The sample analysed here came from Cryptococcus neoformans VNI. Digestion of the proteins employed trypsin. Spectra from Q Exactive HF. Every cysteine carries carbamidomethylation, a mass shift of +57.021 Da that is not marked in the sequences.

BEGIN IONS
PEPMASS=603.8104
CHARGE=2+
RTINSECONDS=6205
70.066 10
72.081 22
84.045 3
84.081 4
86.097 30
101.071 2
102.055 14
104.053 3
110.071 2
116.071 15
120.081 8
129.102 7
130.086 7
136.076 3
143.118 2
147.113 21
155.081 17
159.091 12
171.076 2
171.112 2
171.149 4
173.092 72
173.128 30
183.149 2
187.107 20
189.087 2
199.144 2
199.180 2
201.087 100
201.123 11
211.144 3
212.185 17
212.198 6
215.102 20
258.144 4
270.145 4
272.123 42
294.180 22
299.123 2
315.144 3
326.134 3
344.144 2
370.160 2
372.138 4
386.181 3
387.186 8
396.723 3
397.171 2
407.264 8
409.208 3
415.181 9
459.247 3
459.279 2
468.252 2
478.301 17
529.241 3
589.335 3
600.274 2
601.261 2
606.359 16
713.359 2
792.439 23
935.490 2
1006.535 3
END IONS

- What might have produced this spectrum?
  AEAE[+14.0157]WQALFK
Reliability: good, 90%

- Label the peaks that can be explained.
  201.09 = b2 | 173.09 = a2 | 272.12 = b3 | 86.10 = imm L/I | 792.44 = y6 | 294.18 = y2 | 147.11 = y1 | 187.11 = int. AE[+14.0157]-CO | 215.10 = int. AE[+14.0157] | 478.30 = y4 | 606.36 = y5 | 102.06 = imm E | 159.09 = imm W | 415.18 = b4 | 407.26 = y3 | 387.19 = a4 | 120.08 = imm F | 129.10 = y1-H2O | 130.09 = y1-NH3 | 84.08 = imm K-NH3 | 326.13 = int. EAE[+14.0157]-H2O | 459.25 = y7-H2O²⁺ | 386.18 = int. WQA | 84.05 = imm E-H2O | 315.14 = int. WQ | 529.24 = int. AE[+14.0157]WQ | 589.34 = y5-NH3 | 1006.54 = y8 | 396.72 = y6²⁺ | 101.07 = imm Q | 601.26 = b5 | 397.17 = b4-H2O | 468.25 = y7²⁺ | 935.49 = y7 | 344.14 = int. EAE[+14.0157]